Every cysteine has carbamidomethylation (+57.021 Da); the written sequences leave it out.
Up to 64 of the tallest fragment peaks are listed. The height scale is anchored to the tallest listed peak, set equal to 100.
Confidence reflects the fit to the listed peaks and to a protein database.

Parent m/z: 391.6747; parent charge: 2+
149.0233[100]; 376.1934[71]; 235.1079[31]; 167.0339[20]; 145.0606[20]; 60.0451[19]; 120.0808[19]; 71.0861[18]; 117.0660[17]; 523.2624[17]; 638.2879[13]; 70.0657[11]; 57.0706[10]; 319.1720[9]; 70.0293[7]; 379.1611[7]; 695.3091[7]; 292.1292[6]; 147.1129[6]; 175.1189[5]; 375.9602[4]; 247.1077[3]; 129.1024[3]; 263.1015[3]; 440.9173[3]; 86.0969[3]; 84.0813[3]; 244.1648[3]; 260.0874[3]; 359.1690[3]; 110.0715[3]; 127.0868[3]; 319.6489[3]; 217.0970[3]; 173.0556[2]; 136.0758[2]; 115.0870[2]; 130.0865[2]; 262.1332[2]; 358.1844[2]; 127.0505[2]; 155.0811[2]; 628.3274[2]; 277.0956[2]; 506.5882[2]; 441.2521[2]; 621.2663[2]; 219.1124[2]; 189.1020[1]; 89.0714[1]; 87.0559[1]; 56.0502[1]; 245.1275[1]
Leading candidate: DGSFNSR
Reliability: 0.70
Measured neutral mass: 781.335 Da
Annotated peaks: imm. S (60.0451) | imm. N (87.0559) | imm. F (120.0808) | a2 (145.0606) | b2 (173.0556) | y1 (175.1189) | y2-17 (245.1275) | b3 (260.0874) | y4^2 (262.1332) | int. GSF (292.1292) | y3-18 (358.1844) | y3-17 (359.1690) | y3 (376.1934) | y4 (523.2624)

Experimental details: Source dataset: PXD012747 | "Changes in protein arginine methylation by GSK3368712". Sample from Homo sapiens. Proteolytic enzyme: trypsin. Precursors were fragmented using HCD.